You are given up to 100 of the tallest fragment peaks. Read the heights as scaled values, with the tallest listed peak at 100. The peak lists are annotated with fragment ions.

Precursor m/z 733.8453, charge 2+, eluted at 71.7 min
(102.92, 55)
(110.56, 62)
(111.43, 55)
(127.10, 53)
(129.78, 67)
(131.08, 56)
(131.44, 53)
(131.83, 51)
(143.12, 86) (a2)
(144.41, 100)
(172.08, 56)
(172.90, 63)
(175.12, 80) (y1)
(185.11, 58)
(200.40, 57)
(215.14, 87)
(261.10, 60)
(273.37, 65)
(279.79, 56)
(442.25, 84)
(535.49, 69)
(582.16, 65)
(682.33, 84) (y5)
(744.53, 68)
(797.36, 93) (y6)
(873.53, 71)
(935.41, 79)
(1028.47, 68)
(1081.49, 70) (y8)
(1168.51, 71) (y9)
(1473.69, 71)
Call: GLQSFHDFSC(cam)IR
Conf.: 90%
Close rivals: none
PTMs: carbamidomethylation on C10
Formula: C64H95N19O19S
Calculated mass: 1465.6772 Da
Precursor error: -0.8 ppm
Bond coverage: 5 of 11
Source protein: Metalloendopeptidase (LOC115586110, A0A671XG76)
Organism: Sparus aurata
Measured neutral mass: 1465.676 Da
Residues whose order the peaks leave open: G1-Q3, F5-H6, F8-I11

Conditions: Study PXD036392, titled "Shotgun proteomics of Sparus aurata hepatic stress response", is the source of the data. The sample originates from Sparus aurata. Proteins were digested with trypsin. Spectra were acquired on Q Exactive.